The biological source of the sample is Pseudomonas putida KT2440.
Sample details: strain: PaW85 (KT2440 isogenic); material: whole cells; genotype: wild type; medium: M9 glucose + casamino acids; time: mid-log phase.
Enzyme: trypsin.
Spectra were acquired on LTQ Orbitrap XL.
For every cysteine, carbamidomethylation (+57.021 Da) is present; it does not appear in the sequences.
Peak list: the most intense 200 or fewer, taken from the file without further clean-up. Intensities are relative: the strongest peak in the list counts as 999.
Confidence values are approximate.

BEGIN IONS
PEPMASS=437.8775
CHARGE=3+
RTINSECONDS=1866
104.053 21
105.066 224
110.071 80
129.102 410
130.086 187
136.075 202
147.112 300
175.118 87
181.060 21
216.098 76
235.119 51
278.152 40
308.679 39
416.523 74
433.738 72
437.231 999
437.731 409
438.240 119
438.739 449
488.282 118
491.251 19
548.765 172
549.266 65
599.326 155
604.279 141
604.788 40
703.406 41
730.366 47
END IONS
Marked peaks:
mz,ion
129.10,y1-H2O
130.09,y1-NH3
136.08,imm. Y
147.11,y1
216.10,b2
433.74,y9²⁺
488.28,y6
491.25,y10²⁺
548.77,y11²⁺
549.27,y11²⁺+i
604.28,y12-NH3²⁺
703.41,y8
Leading candidate: SQDDYSKGGGAVK (prob. 99%)
Mods: none
Chemical formula: C54H86N16O22
Calculated mass: 1310.6103 Da
Error: +0.3 ppm
Matched intensity: 39%
Backbone bonds with an ion: 6 of 12
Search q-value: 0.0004
Species: Pseudomonas putida